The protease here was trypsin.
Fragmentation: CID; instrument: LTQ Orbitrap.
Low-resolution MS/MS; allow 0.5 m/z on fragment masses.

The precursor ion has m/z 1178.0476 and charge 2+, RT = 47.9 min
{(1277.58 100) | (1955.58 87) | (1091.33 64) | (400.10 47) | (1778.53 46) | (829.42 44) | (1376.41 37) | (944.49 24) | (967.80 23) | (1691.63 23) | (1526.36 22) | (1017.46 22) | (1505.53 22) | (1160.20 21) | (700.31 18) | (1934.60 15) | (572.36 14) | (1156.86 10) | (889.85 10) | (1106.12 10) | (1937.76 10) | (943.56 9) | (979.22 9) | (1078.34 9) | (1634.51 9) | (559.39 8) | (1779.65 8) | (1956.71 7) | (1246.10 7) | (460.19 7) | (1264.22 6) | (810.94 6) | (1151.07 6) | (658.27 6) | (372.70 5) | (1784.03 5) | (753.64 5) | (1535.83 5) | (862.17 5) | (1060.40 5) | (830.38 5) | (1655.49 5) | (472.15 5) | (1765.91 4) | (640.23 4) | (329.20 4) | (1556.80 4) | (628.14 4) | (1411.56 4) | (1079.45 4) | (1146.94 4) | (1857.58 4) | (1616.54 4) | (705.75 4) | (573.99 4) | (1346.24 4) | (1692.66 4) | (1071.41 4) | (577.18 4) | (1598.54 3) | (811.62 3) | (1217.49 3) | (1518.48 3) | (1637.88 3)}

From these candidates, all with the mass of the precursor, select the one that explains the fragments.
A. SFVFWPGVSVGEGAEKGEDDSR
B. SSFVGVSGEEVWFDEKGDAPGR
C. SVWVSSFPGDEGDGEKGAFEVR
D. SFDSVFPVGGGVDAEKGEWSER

Chosen: B (SSFVGVSGEEVWFDEKGDAPGR). b and y ions that find a matching peak: 2 for A, 27 for B, 4 for C and 5 for D.

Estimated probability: 0.99
Fragment assignments: 329.20 [y3 +PGR], 400.10 [y4 +A], 572.36 [y6 +GD], 700.31 [y7 +K], 829.42 [y8 +E], 944.49 [y9 +D], 1091.33 [y10 +F], 1277.58 [y11 +W], 1376.41 [y12 +V], 1505.53 [y13 +E], 1634.51 [y14 +E], 1691.63 [y15 +G], 1778.53 [y16 +S], 889.85 [y16 2+], 1934.60 [y18 +GV], 967.80 [y18 2+], 1017.46 [y19 2+ +V], 577.18 [b6], 979.22 [b10], 1078.34 [b11 +V], 1264.22 [b12 +W], 1411.56 [b13 +F], 1526.36 [b14 +D], 1655.49 [b15 +E], 1955.58 [b18 +KGD], 1616.54 [y14-H2O], 460.19 [b5-H2O], 1060.40 [b11-H2O], 1937.76 [b18-H2O], 830.38 [y8 isotope], 1079.45 [b11 isotope], 1692.66 [y15 isotope], 1779.65 [y16 isotope], 1956.71 [b18 isotope]